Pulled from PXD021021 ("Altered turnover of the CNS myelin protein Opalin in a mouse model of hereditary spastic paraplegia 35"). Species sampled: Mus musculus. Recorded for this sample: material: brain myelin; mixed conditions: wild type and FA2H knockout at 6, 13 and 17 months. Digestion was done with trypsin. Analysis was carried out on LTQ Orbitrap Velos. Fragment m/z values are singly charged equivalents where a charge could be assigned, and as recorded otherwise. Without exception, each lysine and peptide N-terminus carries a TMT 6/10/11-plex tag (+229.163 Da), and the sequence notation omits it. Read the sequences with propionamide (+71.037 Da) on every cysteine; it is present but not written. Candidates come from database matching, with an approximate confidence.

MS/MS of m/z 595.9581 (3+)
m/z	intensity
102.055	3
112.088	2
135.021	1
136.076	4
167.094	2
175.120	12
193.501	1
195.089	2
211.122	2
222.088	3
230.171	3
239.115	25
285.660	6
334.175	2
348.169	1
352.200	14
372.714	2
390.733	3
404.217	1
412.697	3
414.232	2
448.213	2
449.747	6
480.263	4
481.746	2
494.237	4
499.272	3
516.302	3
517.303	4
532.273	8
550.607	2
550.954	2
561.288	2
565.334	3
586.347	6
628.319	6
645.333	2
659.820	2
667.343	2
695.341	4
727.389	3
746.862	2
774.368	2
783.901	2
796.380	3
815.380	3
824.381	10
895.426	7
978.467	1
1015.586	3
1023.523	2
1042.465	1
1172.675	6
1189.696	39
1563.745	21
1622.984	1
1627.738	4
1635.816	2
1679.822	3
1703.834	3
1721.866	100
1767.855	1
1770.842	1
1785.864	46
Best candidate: CQYEAM[Oxidation]VEANRR, confident
Calculated monoisotopic mass: 1784.8501 Da | Mass error: +1.3 ppm | Explained intensity: 30% | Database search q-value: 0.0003
Interpreted peaks:
m/z 175.120: y1
m/z 516.302: y4
m/z 645.333: y5
m/z 372.714: y6(2+)
m/z 481.746: y8(2+)
m/z 404.217: b1
m/z 532.273: b2
m/z 695.341: b3
m/z 824.381: b4
m/z 895.426: b5
m/z 1042.465: b6
m/z 499.272: y4-17
m/z 628.319: y5-17
m/z 727.389: y6-17
m/z 449.747: y8-64(2+)
m/z 667.343: a3
m/z 1785.864: p
m/z 102.055: immonium E
m/z 112.088: immonium R-17
m/z 136.076: immonium Y
m/z 230.171: whole tag